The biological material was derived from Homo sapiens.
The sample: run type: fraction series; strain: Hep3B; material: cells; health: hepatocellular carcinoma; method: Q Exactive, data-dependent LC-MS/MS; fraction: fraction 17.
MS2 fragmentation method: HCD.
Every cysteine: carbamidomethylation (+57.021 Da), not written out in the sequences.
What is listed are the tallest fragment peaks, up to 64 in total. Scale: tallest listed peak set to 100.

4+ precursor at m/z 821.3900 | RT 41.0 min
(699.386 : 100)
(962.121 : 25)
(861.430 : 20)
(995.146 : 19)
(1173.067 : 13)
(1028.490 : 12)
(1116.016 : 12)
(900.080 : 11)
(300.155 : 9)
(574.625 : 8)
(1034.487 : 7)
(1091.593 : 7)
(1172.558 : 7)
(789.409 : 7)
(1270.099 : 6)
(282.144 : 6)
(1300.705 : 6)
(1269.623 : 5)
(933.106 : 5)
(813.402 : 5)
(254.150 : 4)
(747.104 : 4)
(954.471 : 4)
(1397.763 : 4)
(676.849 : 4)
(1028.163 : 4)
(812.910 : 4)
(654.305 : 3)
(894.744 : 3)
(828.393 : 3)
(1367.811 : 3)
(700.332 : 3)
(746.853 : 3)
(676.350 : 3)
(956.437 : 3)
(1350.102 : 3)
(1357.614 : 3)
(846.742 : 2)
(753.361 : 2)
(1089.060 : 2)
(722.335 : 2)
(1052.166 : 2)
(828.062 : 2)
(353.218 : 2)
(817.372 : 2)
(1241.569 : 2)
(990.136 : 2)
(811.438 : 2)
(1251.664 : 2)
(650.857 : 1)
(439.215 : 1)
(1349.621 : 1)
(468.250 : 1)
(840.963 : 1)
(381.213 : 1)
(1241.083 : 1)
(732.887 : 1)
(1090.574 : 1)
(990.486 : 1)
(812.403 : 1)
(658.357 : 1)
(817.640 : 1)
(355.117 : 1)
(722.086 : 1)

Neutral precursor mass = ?
From (m/z − 1.00728) × 4 we get 3281.531 Da.

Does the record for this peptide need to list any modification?
No.

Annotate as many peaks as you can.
{"y22+++": 962.121, "y13++": 861.430, "y23+++": 995.146, "y17++ isotope": 1173.067, "y24+++ isotope": 1028.490, "y16++": 1116.016, "y20+++": 900.080, "b3": 300.155, "y13+++": 574.625, "y15++": 1034.487, "y17++": 1172.558, "b3-H2O": 282.144, "y19++": 1269.623, "y21+++": 933.106, "y14++": 954.471, "y10++ isotope": 676.849, "y24+++": 1028.163, "y12++": 812.910, "y10++": 676.350, "b12-H2O": 1357.614, "y19+++": 846.742, "y20++": 1349.621, "b5-H2O": 468.250, "b4-H2O": 381.213, "y18++": 1241.083, "y11++": 732.887, "y5": 658.357, "int(CGH)": 355.117}

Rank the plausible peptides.
EAVVSVCGHLYCWPCLHQWLETRPER (confidence 0.99)

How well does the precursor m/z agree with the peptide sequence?
A theoretical m/z of 821.3903 puts the error at -0.4 ppm.